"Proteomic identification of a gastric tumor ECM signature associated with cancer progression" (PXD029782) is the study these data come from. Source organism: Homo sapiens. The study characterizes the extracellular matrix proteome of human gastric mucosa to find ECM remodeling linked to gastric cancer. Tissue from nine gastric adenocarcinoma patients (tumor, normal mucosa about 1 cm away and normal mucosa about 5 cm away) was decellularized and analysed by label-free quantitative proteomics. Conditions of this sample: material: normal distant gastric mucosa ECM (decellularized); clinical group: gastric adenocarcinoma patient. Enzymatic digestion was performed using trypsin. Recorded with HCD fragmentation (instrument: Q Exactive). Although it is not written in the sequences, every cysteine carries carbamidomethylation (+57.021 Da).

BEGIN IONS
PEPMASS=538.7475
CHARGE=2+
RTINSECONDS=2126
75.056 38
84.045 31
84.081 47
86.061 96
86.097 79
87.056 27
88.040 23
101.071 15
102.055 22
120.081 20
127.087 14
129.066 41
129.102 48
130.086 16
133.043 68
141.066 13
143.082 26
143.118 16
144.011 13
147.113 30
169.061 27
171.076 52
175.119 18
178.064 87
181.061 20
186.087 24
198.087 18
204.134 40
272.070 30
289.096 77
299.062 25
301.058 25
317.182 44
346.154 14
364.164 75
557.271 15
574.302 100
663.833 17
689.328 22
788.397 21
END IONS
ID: CQVDPICGK
Match probability: 0.99
Lower-ranked matches: none close
Mass error: +1.3 ppm; Explained intensity: 52%; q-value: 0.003; From protein: Fibrillin-1 (FBN1, P35555); Organism: Homo sapiens; Precursor neutral mass: 1075.480 Da; Peptide ends: one end was not made by the enzyme
Fragment annotation: immonium Q-NH3 at 84.045, immonium K-NH3 at 84.081, immonium L/I at 86.097, immonium D at 88.040, immonium Q at 101.071, y1-H2O at 129.102, y1-NH3 at 130.086, a1 at 133.043, y1 at 147.113, y2 at 204.134, b2-NH3 at 272.070, b2 at 289.096, y3-H2O at 346.154, y3 at 364.164, y5-NH3 at 557.271, y5 at 574.302, y6 at 689.328, y7 at 788.397